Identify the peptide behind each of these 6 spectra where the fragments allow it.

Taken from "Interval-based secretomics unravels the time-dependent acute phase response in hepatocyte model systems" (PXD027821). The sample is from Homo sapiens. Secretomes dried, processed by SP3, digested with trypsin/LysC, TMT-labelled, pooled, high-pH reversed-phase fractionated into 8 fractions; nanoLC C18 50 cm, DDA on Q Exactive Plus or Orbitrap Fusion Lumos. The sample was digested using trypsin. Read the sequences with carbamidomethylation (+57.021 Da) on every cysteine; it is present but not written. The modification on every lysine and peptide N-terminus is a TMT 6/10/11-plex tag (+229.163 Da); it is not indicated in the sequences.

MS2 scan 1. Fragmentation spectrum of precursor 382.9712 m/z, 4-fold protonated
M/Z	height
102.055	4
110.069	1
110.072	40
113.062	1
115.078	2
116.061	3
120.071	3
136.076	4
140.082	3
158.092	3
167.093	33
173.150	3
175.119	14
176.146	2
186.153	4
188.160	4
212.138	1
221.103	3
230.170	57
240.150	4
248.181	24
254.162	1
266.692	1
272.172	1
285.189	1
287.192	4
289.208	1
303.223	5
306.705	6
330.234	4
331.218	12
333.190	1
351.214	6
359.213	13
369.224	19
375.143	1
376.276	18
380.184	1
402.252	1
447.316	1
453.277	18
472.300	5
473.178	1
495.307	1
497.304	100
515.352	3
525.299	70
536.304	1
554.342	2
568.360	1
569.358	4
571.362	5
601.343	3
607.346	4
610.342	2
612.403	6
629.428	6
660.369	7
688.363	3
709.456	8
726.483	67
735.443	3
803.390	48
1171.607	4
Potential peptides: no peptide assigned
Neutral mass: 1527.856 Da

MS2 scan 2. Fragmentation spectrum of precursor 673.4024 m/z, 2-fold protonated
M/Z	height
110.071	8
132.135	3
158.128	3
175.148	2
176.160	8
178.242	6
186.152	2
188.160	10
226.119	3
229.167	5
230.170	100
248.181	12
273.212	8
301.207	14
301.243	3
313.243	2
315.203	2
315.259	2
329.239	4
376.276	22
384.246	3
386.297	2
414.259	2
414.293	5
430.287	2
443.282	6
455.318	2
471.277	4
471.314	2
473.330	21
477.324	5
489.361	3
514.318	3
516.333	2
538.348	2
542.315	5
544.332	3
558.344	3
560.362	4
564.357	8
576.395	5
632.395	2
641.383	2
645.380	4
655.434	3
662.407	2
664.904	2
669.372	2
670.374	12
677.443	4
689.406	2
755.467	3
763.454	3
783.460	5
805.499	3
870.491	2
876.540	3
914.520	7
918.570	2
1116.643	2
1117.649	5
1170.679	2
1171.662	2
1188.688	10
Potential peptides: unassigned
Neutral mass: 1344.790 Da

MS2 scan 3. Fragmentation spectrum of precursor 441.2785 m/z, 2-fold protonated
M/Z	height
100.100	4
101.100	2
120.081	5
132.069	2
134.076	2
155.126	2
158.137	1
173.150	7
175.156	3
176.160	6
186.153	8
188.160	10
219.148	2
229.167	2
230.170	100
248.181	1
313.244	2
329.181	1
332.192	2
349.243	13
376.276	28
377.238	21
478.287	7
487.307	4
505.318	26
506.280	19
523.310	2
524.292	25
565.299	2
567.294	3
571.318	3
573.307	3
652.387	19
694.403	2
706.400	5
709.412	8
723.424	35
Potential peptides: none found
Neutral mass: 880.542 Da

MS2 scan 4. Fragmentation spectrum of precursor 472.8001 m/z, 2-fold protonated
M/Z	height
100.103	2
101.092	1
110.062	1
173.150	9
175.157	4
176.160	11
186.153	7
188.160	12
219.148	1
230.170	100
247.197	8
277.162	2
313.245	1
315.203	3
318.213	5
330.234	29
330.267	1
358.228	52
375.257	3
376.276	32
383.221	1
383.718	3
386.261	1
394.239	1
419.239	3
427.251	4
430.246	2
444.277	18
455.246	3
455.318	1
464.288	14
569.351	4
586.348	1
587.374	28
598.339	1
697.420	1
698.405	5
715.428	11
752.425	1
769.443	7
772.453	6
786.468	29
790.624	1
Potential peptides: no peptide assigned
Neutral mass: 943.586 Da

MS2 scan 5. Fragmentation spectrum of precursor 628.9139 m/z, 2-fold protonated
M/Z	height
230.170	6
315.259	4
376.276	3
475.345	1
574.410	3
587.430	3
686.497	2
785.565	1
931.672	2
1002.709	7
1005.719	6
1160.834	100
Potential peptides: not identified
Neutral mass: 1255.813 Da

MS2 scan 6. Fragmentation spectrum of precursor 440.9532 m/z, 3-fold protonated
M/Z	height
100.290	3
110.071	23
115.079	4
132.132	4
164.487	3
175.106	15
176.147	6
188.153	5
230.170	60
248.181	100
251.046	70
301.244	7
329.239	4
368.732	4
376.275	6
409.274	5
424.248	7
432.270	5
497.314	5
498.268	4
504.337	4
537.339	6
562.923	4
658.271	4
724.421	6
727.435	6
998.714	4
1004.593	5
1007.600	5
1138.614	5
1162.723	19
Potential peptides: none found
Neutral mass: 1319.838 Da